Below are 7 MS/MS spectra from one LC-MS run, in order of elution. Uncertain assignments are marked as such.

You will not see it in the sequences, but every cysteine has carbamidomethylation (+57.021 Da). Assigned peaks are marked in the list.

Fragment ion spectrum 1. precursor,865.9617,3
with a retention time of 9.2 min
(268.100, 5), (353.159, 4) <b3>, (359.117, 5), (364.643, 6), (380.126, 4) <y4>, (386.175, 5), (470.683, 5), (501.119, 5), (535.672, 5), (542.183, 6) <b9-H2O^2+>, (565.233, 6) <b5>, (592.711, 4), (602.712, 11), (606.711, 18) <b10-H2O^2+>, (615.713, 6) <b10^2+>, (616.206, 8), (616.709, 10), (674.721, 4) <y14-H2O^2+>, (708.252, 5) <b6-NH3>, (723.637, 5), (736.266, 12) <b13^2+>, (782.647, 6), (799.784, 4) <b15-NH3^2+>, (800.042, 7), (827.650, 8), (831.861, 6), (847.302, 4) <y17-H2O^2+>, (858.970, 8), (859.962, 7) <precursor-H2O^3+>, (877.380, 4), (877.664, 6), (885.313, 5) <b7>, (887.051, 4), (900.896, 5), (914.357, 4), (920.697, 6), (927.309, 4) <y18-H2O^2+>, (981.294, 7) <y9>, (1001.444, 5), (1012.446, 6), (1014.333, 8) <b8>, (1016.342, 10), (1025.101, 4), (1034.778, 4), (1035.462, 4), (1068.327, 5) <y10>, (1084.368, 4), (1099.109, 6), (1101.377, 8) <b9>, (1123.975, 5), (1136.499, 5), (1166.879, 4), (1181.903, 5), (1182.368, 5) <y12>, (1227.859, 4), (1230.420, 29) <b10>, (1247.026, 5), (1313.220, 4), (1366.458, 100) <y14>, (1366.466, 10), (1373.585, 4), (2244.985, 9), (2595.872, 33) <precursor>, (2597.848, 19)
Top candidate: HQSPDCCESEPSGGSGCCHSSGGC, probability 90%
Mods: only the fixed ones | Monoisotopic mass: 2594.8574 Da | Precursor mass error: +2.3 ppm | Measured neutral mass: 2594.863 Da

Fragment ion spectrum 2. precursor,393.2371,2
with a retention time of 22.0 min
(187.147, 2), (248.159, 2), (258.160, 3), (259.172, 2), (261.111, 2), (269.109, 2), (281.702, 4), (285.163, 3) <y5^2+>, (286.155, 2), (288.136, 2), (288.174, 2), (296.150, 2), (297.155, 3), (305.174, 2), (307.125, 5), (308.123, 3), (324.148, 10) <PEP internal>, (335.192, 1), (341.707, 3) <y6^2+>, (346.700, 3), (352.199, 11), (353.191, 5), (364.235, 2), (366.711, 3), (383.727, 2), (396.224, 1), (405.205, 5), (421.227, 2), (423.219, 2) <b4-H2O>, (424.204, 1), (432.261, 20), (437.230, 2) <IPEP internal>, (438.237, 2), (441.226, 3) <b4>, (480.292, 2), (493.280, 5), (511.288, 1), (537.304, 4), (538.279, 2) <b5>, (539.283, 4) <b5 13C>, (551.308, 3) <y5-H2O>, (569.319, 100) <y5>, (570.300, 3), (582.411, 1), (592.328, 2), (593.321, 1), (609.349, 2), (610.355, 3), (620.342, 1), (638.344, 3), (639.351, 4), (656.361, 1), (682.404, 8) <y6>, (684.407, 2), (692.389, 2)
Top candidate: TIPEPVK selected as M+2, probability 80%; else other, probability 20%
Measured neutral mass: 784.460 Da (M+2 peak)

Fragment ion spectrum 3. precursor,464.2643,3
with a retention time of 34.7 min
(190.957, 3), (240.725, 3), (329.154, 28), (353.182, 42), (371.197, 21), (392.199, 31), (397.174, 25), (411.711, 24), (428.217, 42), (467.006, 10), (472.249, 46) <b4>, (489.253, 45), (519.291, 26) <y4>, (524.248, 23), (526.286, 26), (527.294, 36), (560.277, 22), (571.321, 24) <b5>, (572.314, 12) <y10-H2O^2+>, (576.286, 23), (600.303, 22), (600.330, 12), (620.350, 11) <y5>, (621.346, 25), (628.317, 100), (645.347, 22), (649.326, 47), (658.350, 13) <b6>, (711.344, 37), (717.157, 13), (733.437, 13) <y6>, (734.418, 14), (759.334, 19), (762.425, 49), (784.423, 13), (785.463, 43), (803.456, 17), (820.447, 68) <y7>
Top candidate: TKNQVSLTCLVK, probability 85%; else other, probability 15%
Mods: only the fixed ones | Monoisotopic mass: 1389.7650 Da | Precursor mass error: +4.4 ppm | Measured neutral mass: 1389.771 Da

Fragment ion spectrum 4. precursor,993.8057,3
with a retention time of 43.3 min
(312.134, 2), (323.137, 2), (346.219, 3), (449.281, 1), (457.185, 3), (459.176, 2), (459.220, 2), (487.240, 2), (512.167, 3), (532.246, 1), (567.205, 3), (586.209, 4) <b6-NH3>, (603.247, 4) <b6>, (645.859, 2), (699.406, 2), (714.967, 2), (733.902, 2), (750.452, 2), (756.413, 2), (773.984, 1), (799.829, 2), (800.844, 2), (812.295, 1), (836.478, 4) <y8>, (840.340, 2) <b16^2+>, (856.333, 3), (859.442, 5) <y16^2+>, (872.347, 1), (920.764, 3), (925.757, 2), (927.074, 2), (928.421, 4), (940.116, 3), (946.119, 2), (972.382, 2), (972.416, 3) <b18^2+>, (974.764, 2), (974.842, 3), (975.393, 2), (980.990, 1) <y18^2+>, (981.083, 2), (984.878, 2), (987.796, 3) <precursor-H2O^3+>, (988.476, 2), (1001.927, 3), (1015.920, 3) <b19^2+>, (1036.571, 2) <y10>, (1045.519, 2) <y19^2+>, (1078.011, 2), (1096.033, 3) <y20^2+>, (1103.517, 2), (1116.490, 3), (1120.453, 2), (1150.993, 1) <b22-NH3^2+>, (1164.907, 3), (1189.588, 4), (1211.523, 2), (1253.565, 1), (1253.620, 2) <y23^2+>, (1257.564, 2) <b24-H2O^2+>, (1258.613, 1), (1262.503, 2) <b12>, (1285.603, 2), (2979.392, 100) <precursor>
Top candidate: SGNSQESVTEQDSKDSTYSLSSTLTLSK, probability 90%
Mods: none | Monoisotopic mass: 2978.3840 Da | Precursor mass error: +3.8 ppm | Measured neutral mass: 2978.395 Da

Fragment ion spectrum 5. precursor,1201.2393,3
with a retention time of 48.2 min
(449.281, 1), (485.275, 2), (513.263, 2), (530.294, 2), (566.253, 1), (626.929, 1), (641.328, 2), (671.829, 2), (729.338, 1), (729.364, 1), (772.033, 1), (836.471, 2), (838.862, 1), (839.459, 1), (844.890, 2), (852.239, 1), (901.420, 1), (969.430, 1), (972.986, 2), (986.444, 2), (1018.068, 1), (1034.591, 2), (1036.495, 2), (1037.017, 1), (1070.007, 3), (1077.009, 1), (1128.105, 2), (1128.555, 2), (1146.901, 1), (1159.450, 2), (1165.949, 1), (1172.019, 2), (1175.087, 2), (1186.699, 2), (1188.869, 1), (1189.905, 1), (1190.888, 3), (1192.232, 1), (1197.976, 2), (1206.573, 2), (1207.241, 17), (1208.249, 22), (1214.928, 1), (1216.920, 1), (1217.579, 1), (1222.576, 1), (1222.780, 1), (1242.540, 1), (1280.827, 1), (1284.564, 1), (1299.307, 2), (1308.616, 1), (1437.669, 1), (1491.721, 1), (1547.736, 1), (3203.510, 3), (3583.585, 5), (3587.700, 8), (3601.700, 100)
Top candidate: not identified
Measured neutral mass: 3600.696 Da

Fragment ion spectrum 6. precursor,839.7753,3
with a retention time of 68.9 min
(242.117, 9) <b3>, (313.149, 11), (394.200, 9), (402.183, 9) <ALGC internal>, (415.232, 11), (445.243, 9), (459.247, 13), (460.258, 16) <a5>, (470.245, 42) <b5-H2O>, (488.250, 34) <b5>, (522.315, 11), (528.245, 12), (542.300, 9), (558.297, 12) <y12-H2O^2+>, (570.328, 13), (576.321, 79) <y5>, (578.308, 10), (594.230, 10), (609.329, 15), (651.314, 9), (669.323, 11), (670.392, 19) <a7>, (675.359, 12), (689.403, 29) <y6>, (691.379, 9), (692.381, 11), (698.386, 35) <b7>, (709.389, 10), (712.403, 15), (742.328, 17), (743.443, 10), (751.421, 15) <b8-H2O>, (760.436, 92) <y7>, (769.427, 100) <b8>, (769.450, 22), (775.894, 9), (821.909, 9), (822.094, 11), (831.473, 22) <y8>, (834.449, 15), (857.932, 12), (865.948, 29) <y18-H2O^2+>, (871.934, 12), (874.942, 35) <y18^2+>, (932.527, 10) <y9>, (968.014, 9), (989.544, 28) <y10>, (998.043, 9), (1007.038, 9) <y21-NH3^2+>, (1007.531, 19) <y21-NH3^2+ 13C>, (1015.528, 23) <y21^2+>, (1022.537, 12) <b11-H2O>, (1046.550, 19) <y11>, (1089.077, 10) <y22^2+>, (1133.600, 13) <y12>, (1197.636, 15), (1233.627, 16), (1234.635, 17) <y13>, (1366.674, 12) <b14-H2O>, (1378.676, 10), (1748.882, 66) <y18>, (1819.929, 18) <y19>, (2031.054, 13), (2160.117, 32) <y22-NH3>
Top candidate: GPSVFPLAPSSK[+27.9949]STSGGTAALGCLVK, probability 75%; else GPSVFPLAPSSKS[+27.9949]TSGGTAALGCLVK, probability 5%; else other, probability 20%
The site of the modification is ambiguous.
Measured neutral mass: 2516.304 Da

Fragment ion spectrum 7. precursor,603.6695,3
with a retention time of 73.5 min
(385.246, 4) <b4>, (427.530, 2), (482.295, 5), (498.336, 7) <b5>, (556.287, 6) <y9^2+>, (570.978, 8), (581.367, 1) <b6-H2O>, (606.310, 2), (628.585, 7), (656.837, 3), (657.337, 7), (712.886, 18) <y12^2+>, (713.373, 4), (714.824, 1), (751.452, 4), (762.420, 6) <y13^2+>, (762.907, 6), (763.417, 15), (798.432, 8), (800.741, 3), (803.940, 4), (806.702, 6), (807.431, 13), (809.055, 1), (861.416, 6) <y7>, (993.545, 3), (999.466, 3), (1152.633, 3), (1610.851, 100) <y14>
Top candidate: VVSVLTVLHQDWLN[+0.9840]GK, probability 80%; else VVSVLTVLHQ[+0.9840]DWLNGK, probability 10%
The site of the modification is ambiguous.
Measured neutral mass: 1807.987 Da

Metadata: Digestion was done with trypsin. Analysis was carried out on Q Exactive.